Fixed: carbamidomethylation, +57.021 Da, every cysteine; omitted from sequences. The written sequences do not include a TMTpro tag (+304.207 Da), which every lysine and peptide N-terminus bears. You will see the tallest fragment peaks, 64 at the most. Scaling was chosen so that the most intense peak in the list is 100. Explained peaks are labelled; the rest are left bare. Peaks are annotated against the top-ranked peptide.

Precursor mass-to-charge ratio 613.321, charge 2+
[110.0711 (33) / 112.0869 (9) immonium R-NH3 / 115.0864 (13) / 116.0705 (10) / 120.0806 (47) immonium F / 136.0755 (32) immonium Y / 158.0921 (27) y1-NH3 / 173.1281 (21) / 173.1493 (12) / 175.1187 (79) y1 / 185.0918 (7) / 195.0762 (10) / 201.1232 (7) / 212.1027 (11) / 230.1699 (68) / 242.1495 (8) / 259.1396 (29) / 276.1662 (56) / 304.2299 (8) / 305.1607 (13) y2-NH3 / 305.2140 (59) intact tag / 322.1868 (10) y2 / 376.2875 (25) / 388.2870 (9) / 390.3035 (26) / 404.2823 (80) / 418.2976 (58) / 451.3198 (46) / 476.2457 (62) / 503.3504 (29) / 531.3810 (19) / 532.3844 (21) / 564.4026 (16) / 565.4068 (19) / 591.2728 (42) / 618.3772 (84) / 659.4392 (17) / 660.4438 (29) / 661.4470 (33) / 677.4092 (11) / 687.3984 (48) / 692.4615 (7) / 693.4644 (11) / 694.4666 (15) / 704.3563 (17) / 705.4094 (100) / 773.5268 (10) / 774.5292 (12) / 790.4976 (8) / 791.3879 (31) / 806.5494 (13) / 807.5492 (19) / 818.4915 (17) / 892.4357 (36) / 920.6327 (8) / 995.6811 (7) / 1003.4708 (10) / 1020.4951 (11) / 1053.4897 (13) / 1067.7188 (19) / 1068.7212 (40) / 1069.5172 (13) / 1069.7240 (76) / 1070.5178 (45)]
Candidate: MFGTYFR
Conf.: 0.90
Not ruled out: nothing close
Molecular formula: C52[13C]7H85N11[15N]2O13S | Calculated monoisotopic mass: 1224.6286 Da | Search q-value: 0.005 | Measured neutral mass: 1224.627 Da | Residues the ladder does not order: M1-Y5
Apparently also in the isolation window: VVDSLQTSLDAETR, charge 3, m/z 613.33; its peaks: y2 276.17, y4 476.25, b2 503.35, y5 591.27, b3 618.38, y6 704.36, b4 705.41, y7 791.39, b5 818.49, y8 892.44, y9 1020.50

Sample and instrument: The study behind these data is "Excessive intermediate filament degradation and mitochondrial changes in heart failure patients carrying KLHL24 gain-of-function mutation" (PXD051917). The origin of the sample is Homo sapiens. Enzymatic digestion was performed using trypsin. Acquired on Orbitrap Exploris 480 with HCD.